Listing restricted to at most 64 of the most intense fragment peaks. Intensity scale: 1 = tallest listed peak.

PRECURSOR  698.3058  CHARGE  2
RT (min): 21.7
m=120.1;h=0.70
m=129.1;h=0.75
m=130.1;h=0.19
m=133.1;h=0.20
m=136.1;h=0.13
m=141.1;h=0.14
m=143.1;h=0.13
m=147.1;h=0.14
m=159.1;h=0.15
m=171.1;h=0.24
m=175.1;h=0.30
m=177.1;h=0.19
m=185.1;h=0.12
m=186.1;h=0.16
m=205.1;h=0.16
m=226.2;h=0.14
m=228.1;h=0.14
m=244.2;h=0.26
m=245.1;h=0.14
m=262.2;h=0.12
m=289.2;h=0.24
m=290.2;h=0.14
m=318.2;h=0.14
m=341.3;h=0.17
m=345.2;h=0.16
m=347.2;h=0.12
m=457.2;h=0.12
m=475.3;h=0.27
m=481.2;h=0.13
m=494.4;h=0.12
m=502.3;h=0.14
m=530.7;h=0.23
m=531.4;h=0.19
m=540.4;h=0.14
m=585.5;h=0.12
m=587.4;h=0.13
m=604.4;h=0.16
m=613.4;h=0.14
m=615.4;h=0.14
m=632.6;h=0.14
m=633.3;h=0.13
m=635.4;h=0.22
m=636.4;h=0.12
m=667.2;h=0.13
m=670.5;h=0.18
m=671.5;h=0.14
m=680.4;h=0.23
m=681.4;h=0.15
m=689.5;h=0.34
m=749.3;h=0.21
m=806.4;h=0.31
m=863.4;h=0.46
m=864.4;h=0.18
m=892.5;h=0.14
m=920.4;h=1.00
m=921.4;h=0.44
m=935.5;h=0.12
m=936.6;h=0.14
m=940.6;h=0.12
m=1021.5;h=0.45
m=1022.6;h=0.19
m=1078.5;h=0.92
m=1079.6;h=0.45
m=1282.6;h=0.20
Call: IGFGTGGGNC[Carbamidomethyl]GENR (99%)
Formula: C55H86N20O21S | Precursor error: -1.9 ppm | Explained intensity: 50% | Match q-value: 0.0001 | Protein match: Uncharacterized protein (A0A913Y456) | Location: 312-325
Peak labels: 120.1: imm. F | 143.1: a2 | 171.1: b2 | 175.1: y1 | 289.2: y2 | 318.2: b3 | 347.2: a4 | 475.3: y4 | 613.4: y12^2 | 635.4: y5 | 636.4: y5 M+1 | 689.5: precursor-18^2 | 749.3: y6 | 806.4: y7 | 863.4: y8 | 864.4: y8 M+1 | 920.4: y9 | 1021.5: y10 | 1022.6: y10 M+1 | 1078.5: y11 | 1079.6: y11 M+1 | 1282.6: y13

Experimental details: The sample originates from Exaiptasia diaphana. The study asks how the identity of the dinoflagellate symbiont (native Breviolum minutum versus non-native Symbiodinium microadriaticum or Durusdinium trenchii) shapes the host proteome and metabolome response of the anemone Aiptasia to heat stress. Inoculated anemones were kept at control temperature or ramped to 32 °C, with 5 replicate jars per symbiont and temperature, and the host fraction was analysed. Conditions of this sample: material: host tissue fraction (symbionts removed). The digestion used trypsin. For these measurements the instrument was Orbitrap Fusion Lumos and fragmentation was done by HCD. Fragment m/z values are accurate only to about 0.5.